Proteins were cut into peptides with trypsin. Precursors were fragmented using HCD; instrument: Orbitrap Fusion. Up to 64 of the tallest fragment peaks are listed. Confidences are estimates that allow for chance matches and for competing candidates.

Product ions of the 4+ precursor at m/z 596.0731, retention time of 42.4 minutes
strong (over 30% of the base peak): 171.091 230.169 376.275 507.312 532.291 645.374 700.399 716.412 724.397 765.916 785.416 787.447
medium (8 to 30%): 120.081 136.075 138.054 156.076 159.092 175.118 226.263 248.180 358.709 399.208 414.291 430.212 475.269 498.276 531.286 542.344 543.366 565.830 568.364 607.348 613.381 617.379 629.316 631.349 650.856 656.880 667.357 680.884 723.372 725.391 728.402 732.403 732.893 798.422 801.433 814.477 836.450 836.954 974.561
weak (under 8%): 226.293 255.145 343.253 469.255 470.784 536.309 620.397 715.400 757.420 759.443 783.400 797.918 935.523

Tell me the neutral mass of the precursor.
2380.263 Da, the result of (m/z minus 1.00728) times 4.

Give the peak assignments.
376.28 y1
507.31 y2
620.40 y3
565.83 y7^2+
631.35 y8^2+
680.88 y9^2+
724.40 y10^2+
797.92 y11^2+
475.27 b3
532.29 b4
645.37 b5
716.41 b6
787.45 b7
715.40 y10-H2O^2+
765.92 y11-CH4SO^2+
617.38 a5
230.17 whole tag
798.42 y11^2+ isotope

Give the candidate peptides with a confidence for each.
[+229.1629]-SGTGIAAM[+15.9949]SVMRPEQIMK[+229.1629]
ID confidence: 0.98
Could also be: none

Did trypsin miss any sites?
There are none.

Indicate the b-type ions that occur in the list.
b3, b4, b5, b6 and b7.